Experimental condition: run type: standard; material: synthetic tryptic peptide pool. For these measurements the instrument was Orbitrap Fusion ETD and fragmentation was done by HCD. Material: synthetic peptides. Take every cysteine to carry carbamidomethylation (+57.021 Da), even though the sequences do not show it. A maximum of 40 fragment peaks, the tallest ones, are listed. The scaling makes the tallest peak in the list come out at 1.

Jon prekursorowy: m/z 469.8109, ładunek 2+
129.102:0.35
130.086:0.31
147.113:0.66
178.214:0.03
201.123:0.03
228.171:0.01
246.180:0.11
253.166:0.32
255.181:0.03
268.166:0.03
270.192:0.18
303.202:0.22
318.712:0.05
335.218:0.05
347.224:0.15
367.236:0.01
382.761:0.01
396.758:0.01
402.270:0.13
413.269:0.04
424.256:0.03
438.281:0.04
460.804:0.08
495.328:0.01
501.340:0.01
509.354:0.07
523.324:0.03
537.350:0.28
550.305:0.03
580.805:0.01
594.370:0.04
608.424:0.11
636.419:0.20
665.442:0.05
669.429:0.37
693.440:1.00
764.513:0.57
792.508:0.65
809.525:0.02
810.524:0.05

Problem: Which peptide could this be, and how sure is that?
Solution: LRPAVVGVK, 0.99

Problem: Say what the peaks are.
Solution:
693.44 b7
147.11 y1
792.51 b8
764.51 a8
669.43 y7
129.10 y1-H2O
253.17 b2-NH3
130.09 y1-NH3
537.35 b5
303.20 y3
636.42 b6
270.19 b2
347.22 b7(2+)
402.27 y4
246.18 y2
608.42 a6
460.80 prec-H2O(2+)
509.35 a5
318.71 b6(2+)
335.22 y7(2+)
665.44 a7
438.28 b4
413.27 y8(2+)
424.26 int. PAVVG
268.17 int. PAV
523.32 int. PAVVGV
501.34 y5
228.17 y2-H2O
367.24 int. PAVV
396.76 b8(2+)

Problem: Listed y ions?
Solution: y1, y2, y3, y4, y5, y7 and y8.

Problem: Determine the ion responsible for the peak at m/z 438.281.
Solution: The ion observed at m/z 438.281 is b4. It represents the first 4 residues (LRPA), charge 1+.